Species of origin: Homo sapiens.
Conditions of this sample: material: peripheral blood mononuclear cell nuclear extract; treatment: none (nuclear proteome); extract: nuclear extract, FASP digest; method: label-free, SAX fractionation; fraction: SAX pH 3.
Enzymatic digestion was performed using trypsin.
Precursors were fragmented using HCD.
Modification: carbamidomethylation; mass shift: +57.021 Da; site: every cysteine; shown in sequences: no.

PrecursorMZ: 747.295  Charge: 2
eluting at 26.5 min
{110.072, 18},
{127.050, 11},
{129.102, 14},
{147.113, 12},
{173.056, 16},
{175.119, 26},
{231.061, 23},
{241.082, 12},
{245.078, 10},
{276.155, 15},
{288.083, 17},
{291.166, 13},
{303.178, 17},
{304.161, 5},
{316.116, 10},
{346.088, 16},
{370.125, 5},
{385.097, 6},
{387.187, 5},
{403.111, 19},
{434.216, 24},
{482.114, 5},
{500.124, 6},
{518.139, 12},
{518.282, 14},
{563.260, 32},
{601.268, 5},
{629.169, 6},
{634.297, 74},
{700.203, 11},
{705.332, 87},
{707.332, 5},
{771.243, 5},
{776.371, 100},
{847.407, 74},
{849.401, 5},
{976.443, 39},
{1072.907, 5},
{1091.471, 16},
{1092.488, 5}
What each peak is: 175.119 y1; 303.178 y2; 434.216 y3; 563.260 y4; 634.297 y5; 705.332 y6; 776.371 y7; 847.407 y8; 976.443 y9; 1091.471 y10; 173.056 b2; 288.083 b3; 403.111 b4; 518.139 b5; 385.097 b4-H2O; 500.124 b5-H2O; 629.169 b6-H2O; 700.203 b7-H2O; 771.243 b8-H2O; 231.061 internal-DD; 245.078 internal-DE; 316.116 internal-DEA; 346.088 internal-DDD
Top candidate: GDDDDEAAAAEMQR (99%)
Modified residues: none
Theoretical neutral mass: 1492.5736 Da
Bond coverage: 12 of 13
Protein: CREB/ATF bZIP transcription factor (CREBZF, Q9NS37)
Position in protein: 145-158
Residues the ladder does not order: G1-D2